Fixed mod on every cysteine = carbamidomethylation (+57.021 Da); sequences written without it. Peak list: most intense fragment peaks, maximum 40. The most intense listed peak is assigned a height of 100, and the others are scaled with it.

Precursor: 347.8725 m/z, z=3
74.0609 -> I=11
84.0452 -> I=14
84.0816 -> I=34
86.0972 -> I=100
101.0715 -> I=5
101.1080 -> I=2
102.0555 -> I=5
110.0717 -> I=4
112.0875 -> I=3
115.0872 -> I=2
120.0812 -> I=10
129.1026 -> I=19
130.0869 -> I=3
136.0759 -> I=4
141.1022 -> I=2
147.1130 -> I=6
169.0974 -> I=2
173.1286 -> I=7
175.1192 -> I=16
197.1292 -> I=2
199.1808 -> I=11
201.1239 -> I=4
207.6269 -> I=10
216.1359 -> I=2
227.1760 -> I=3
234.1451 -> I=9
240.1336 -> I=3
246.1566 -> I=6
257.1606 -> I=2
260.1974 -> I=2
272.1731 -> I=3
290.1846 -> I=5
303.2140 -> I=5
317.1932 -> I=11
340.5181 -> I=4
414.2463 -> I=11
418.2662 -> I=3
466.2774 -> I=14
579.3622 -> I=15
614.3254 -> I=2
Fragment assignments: 175.1192: y1, 246.1566: y2, 317.1932: y3, 414.2463: y4, 207.6269: y4^2, 614.3254: y6, 201.1239: b2, 74.0609: a1, 173.1286: a2, 240.1336: int(APA), 84.0452: immonium E-H2O, 84.0816: immonium K-NH3, 101.1080: immonium K, 102.0555: immonium E, 112.0875: immonium R-NH3
Peptide call: TVKVEAPAAR [almost certain, 99%]
Mods: none
Molecular formula: C45H80N14O14
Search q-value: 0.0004
Measured neutral mass: 1040.596 Da

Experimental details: Digestion: trypsin. Mass spectrometer: Q Exactive HF. Fragmentation method: HCD.